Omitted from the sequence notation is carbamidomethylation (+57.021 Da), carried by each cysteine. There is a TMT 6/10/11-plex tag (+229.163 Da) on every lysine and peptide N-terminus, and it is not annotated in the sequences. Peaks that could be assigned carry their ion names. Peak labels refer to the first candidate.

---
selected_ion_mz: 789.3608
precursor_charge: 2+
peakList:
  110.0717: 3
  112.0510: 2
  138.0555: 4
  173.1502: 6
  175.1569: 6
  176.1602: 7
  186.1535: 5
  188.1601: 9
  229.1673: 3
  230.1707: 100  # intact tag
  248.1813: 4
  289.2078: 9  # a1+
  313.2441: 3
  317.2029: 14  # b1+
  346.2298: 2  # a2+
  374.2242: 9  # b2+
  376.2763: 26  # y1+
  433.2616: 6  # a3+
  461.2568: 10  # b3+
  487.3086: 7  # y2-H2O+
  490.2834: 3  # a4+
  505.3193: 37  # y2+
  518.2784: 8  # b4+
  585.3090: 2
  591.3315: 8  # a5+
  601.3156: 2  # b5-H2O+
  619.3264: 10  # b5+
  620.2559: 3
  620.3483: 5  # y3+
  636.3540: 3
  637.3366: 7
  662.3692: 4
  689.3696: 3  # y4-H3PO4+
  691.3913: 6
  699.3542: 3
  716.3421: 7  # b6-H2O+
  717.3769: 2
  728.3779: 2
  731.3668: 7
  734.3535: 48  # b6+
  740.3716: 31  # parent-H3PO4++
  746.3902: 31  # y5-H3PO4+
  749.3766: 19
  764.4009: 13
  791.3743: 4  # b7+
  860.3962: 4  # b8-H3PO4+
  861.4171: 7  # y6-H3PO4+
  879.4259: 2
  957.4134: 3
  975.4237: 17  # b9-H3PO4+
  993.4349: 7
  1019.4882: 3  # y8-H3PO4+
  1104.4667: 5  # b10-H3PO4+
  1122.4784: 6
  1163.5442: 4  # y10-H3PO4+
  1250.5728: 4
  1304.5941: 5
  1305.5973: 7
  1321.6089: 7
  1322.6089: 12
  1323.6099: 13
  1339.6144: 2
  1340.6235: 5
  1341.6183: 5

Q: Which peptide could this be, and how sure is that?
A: SGSGTDGS(ph)DEK
Est. probability: 0.99
Other possibilities: -